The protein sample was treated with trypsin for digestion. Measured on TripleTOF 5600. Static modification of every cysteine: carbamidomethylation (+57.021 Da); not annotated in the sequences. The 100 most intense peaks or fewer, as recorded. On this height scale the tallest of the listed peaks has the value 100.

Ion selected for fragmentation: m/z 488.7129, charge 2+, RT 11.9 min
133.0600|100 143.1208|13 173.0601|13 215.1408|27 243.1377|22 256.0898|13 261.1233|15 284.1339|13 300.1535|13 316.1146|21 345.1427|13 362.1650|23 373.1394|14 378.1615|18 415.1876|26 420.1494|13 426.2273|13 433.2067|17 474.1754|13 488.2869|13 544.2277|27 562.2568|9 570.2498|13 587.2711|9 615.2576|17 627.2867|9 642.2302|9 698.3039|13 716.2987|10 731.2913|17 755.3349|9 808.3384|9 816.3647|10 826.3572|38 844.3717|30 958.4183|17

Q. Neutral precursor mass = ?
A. That works out to 975.411 Da: (m/z − 1.00728) × 2.

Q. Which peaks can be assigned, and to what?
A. [(133.06, "y1"), (826.36, "b9-18"), (844.37, "b9"), (215.14, "a2"), (544.23, "b5"), (415.19, "b4"), (362.17, "y4"), (243.14, "b2"), (316.11, "internal-DEA"), (433.21, "y5"), (615.26, "b6"), (261.12, "y3"), (373.14, "internal-GDEA"), (698.30, "b7-18"), (173.06, "internal-GD"), (300.15, "b3"), (345.14, "y4-17"), (716.30, "b7"), (562.26, "y6"), (587.27, "a6"), (755.33, "b8-18")]

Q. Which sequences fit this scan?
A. LEGDEATGAN 99%

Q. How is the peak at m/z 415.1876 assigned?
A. The annotation at m/z 415.1876 is b4, which stands for the first 4 residues (LEGD), charge 1+.

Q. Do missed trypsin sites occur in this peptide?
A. Missed sites: 0.

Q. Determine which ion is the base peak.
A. m/z 133.0600 represents y1, namely the last residue (N), charge 1+.

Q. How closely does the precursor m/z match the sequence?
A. The theoretical value, m/z 488.7145, yields a relative error of -3.3 ppm.